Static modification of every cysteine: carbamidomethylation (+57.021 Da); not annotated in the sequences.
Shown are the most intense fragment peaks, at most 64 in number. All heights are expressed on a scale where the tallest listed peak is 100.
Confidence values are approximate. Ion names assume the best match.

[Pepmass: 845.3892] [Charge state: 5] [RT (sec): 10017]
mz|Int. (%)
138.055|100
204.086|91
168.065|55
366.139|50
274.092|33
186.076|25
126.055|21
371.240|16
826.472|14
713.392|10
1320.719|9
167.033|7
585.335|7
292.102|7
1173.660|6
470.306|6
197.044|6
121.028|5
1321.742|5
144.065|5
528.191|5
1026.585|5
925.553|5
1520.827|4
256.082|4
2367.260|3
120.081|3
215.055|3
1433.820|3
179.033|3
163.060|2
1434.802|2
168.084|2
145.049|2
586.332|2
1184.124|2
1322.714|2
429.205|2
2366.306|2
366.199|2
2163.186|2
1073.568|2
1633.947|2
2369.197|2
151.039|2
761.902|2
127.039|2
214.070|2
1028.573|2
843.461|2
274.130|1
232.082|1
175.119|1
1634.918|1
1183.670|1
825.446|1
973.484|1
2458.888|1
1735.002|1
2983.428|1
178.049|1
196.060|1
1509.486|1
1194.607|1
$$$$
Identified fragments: 138.055 (ox HexNAc fragment), 204.086 (ox HexNAc), 168.065 (ox HexNAc-2H2O), 366.139 (ox HexHexNAc), 274.092 (ox NeuAc-H2O), 186.076 (ox HexNAc-H2O), 371.240 (y3), 826.472 (y7), 713.392 (y6), 1320.719 (y11), 585.335 (y5), 292.102 (ox NeuAc), 1173.660 (y10), 470.306 (y4), 144.065 (ox HexNAc fragment), 528.191 (ox Hex2HexNAc), 1026.585 (y9), 925.553 (y8), 1520.827 (y13), 120.081 (F immonium), 1433.820 (y12), 429.205 (b4), 2366.306 (Y1), 2163.186 (Y0), 1633.947 (y14), 843.461 (b8), 175.119 (y1), 825.446 (b8-H2O), 973.484 (b9-NH3), 1735.002 (y15)
Candidate: VSNQTLSLFFTVLQDVPVR with an N-glycan of about 2060 Da, composition not settled [90%]
Measured neutral mass: 4221.910 Da

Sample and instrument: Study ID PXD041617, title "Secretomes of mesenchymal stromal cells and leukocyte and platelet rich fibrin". Species of origin: Homo sapiens. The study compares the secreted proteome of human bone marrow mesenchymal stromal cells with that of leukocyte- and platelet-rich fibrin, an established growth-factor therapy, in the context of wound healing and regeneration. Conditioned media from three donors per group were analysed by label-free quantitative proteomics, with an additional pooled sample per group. Experimental condition: material: L-PRF conditioned medium; extract: conditioned medium, 3 kDa ultrafiltration. Cleaved with trypsin. Fragment spectra were generated by HCD and measured on LTQ Orbitrap Elite.